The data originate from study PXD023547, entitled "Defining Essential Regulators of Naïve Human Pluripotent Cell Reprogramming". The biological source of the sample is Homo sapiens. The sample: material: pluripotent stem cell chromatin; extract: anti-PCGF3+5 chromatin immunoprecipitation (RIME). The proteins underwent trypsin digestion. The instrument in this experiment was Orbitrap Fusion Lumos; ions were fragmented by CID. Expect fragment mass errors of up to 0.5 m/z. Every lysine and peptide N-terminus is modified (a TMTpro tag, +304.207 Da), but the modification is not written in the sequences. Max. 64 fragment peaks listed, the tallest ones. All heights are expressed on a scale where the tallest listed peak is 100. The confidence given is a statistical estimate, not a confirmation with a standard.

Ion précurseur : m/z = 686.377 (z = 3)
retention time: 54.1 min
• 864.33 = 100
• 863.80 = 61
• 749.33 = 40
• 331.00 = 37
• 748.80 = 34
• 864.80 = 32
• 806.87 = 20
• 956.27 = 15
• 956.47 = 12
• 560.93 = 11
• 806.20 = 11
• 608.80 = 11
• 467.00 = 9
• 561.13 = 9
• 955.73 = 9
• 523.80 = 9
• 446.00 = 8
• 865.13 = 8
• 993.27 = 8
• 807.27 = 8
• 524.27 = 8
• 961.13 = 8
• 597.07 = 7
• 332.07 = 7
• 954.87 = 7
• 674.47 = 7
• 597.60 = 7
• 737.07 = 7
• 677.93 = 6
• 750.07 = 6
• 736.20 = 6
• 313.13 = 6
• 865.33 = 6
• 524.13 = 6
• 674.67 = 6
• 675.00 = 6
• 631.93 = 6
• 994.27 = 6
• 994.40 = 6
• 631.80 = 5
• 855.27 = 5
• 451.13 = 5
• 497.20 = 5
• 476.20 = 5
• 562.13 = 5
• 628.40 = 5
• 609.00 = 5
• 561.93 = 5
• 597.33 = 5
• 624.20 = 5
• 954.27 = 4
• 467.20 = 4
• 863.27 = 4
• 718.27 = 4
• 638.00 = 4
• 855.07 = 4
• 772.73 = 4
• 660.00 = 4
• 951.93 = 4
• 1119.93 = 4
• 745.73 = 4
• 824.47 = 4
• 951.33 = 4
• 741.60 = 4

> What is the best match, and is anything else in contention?
* NGFIQSLKDDPSQ | very strong

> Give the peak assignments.
864.33 -> b5, 863.80 -> b10²⁺, 749.33 -> b8²⁺, 331.00 -> y3, 806.87 -> b9²⁺, 956.27 -> b12²⁺, 560.93 -> y5, 467.00 -> b6-H2O²⁺, 523.80 -> b7-H2O²⁺, 446.00 -> y4, 993.27 -> y6, 736.20 -> b4, 994.27 -> y6 isotope, 497.20 -> y6²⁺, 597.33 -> y8²⁺, 951.33 -> b6

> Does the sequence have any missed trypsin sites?
The chain stayed uncut after K8, which makes 1.